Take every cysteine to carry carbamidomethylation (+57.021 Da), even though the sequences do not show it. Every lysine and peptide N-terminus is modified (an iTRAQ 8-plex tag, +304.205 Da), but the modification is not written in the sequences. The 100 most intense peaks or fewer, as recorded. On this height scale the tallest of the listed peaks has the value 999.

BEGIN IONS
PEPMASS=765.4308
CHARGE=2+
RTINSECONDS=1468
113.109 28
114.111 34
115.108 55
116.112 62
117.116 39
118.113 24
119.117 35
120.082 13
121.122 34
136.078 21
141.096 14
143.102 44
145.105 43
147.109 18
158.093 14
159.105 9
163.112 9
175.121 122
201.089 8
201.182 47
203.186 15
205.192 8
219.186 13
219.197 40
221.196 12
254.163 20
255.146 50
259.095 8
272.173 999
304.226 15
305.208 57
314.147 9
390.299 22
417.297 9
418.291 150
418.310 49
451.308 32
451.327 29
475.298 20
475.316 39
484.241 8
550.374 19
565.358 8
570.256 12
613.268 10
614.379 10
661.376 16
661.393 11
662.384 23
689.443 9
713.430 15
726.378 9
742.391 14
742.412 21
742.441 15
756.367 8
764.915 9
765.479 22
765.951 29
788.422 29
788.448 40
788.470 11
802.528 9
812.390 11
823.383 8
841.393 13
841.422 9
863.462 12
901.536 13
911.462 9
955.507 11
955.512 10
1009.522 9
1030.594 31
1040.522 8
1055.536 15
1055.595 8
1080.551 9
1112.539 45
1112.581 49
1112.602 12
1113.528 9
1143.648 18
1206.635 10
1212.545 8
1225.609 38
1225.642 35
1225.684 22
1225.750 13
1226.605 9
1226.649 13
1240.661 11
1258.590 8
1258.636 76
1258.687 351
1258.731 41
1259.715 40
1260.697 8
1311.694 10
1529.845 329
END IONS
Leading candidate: IGPTDLEIDPR
Probability correct: 0.99
Other contenders: nothing close
Modifications: only the fixed ones | Calculated monoisotopic mass: 1528.8404 Da | Precursor error: +4.4 ppm | Explained intensity: 66% | Measured neutral mass: 1528.847 Da
Peak labels: 113.109 (tag reporter); 114.111 (tag reporter); 115.108 (tag reporter); 116.112 (tag reporter); 117.116 (tag reporter); 118.113 (tag reporter); 119.117 (tag reporter); 121.122 (tag reporter); 158.093 (y1-NH3); 175.121 (y1); 254.163 (y2-H2O); 255.146 (y2-NH3); 272.173 (y2); 390.299 (a1); 418.291 (b1); 475.316 (b2); 742.412 (y6); 788.448 (b5); 901.536 (b6); 1030.594 (b7); 1055.536 (y9); 1112.539 (y10); 1143.648 (b8); 1240.661 (b9-H2O); 1258.687 (b9); 1529.845 (precursor)

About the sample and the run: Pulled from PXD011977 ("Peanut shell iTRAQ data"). Sample from Arachis hypogaea. Cleaved with trypsin. Spectra from TripleTOF 5600.